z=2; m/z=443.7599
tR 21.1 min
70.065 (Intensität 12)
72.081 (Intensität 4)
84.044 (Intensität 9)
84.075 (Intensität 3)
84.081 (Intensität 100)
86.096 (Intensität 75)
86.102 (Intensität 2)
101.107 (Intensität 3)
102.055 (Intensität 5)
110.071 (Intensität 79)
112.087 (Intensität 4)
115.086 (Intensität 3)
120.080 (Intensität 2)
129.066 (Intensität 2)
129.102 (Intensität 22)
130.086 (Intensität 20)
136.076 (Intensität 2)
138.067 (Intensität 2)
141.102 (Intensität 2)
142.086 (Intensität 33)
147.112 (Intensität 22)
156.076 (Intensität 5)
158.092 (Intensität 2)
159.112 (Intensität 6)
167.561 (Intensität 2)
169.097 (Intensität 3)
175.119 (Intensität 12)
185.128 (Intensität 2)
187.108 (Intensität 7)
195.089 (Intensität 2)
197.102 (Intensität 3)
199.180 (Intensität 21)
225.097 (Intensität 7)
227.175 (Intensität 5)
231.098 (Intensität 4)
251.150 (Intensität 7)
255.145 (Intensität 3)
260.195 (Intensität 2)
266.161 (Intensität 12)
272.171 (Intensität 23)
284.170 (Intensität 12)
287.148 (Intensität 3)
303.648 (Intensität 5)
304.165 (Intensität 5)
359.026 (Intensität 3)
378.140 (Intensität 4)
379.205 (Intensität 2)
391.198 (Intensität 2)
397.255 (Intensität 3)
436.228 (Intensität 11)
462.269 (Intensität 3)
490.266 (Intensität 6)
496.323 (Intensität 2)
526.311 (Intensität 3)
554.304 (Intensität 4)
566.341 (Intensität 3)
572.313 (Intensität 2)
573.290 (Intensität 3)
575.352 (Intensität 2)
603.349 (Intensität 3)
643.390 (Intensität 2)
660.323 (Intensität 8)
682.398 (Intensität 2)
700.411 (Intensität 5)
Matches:
1. K[Carboxymethyl]GFVLHK | likely
Neutral mass: 885.505 Da
Fragment assignments: 72.081 [imm(V)], 84.081 [imm(K-NH3)], 86.096 [imm(L/I)], 101.107 [imm(K)], 110.071 [imm(H)], 120.080 [imm(F)], 129.102 [y(1)-H2O], 130.086 [y(1)-NH3], 147.112 [y(1)], 159.112 [a(1)], 266.161 [y(2)-H2O], 284.170 [y(2)], 304.165 [internal-GFV], 391.198 [b(3)], 397.255 [y(3)], 462.269 [a(4)], 490.266 [b(4)], 496.323 [y(4)], 575.352 [a(5)], 603.349 [b(5)], 643.390 [y(5)], 700.411 [y(6)]

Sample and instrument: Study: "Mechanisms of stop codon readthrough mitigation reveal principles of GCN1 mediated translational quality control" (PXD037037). Species in the dataset: Caenorhabditis elegans and Homo sapiens. The peptides come from proteins digested with trypsin. For these measurements the instrument was Q Exactive HF and fragmentation was done by HCD.